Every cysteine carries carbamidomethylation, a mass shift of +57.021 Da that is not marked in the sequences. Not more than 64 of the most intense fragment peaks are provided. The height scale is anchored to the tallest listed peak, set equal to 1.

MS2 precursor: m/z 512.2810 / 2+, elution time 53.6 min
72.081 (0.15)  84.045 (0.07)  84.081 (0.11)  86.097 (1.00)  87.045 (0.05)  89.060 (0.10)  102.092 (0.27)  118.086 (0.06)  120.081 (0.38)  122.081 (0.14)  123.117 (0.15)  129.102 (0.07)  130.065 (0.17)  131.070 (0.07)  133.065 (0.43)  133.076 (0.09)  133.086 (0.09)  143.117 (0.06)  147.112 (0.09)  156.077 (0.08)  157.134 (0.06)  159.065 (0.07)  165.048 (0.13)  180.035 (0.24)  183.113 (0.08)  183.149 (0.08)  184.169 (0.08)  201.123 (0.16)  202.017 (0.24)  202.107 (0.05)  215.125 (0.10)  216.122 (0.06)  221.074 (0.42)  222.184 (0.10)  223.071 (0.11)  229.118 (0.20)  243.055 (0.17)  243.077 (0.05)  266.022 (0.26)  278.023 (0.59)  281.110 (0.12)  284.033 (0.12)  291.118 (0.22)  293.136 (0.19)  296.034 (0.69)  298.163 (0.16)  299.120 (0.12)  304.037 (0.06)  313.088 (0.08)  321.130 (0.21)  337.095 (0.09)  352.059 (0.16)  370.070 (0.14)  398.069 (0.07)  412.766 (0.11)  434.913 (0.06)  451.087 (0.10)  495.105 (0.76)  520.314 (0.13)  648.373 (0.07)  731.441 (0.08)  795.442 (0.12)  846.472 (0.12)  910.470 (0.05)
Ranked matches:
#1 LDFQLM[+15.9949]LK	0.99
PTMs: oxidation on M6 | Chemical formula: C47H78N10O13S | Calculated mass: 1022.5471 Da | Error: +0.4 ppm | Intensity explained: 24% | Measured neutral mass: 1022.547 Da
Assigned peaks: Q-NH3 immonium at 84.045 | K-NH3 immonium at 84.081 | L/I immonium at 86.097 | F immonium at 120.081 | y1-H2O at 129.102 | y1 at 147.112 | a2 at 201.123 | b2 at 229.118 | y4 at 520.314 | y5 at 648.373 | y6-CH4SO at 731.441 | y6 at 795.442 | y7-CH4SO at 846.472 | y7 at 910.470

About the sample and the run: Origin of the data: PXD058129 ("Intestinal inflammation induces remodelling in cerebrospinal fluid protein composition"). The sample was taken from Mus musculus. Recorded for this sample: material: cerebrospinal fluid; extract: ENRICH-iST bead enrichment. The digest was prepared with trypsin. Measurements were performed with Q Exactive as the instrument.